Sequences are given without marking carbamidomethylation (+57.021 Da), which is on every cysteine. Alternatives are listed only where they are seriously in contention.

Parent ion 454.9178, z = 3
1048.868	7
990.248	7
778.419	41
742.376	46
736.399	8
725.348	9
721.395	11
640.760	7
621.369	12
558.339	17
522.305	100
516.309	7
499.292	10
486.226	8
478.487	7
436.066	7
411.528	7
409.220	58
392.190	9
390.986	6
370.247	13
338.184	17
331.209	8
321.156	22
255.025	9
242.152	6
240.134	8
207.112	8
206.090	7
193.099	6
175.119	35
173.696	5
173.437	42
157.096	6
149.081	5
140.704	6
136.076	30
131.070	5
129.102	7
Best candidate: KQLEQDVLAYR
Conf.: 0.99
Elemental formula: C60H99N17O19; Calculated mass: 1361.7303 Da; Mass error: +0.9 ppm; Matched intensity: 61%; Protein: CDK5 regulatory subunit-associated protein 2 (Cdk5rap2, Q8K389); Location: 587-597; Taxon: Mus musculus; Observed mass: 1361.732 Da; Order not fixed by the main ion series: K1-L3
Marked peaks:
1048.868	7 unknown
990.248	7 unknown
778.419	41 unknown
742.376	46 b6
736.399	8 y6
725.348	9 b6-NH3
721.395	11 unknown
640.760	7 unknown
621.369	12 y5
558.339	17 unknown
522.305	100 y4
516.309	7 unknown
499.292	10 b4
486.226	8 unknown
478.487	7 unknown
436.066	7 unknown
411.528	7 unknown
409.220	58 y3
392.190	9 y3-NH3
390.986	6 unknown
370.247	13 b3
338.184	17 y2
331.209	8 unknown
321.156	22 y2-NH3
255.025	9 unknown
242.152	6 QL internal
240.134	8 b2-NH3
207.112	8 unknown
206.090	7 unknown
193.099	6 unknown
175.119	35 y1
173.696	5 unknown
173.437	42 unknown
157.096	6 unknown
149.081	5 unknown
140.704	6 unknown
136.076	30 imm(Y)
131.070	5 unknown
129.102	7 unknown

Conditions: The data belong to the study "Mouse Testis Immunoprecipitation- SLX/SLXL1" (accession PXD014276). Species of origin: Mus musculus. Sample conditions: material: testis lysate; treatment: SLX/SLXL1 antibody immunoprecipitation. The sample was digested using trypsin. Fragmentation | HCD.